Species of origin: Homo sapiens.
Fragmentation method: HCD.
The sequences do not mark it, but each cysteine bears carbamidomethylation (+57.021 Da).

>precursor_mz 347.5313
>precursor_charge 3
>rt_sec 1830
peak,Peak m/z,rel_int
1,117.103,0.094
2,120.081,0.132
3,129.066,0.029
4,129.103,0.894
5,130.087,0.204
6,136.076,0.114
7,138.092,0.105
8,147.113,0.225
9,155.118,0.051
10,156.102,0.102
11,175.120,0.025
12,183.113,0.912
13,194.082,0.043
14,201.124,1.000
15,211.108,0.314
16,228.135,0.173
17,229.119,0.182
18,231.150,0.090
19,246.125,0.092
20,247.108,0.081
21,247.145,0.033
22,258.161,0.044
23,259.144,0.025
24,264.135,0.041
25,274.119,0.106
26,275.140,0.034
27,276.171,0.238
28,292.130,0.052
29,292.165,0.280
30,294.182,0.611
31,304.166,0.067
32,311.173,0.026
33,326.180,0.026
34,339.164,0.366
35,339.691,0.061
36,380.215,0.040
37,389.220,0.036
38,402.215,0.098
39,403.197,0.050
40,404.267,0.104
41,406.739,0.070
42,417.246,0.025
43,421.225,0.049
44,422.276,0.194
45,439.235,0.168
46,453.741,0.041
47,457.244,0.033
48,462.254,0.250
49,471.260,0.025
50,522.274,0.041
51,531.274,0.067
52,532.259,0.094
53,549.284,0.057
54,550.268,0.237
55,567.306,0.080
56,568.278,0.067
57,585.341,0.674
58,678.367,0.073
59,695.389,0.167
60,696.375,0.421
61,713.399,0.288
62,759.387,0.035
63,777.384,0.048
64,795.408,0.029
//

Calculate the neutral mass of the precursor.
1039.572 Da. Working: subtract the proton mass 1.00728 from the m/z, then multiply by 3.

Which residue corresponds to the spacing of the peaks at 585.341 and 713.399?
Gap 128.058: glutamine (Q), residue mass 128.059.

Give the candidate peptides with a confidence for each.
DIVQKYFK
Chance of being right: 99%

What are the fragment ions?
Imm-F at 120.081, y1-H2O at 129.103, y1-NH3 at 130.087, Imm-Y at 136.076, y1 at 147.113, a2 at 201.124, b2-H2O at 211.108, internal VQ at 228.135, b2 at 229.119, y2-H2O at 276.171, internal KY at 292.165, y2 at 294.182, y6^2+ at 406.739, y3-H2O at 439.235, y3 at 457.244, y4 at 585.341, y5-NH3 at 696.375, y5 at 713.399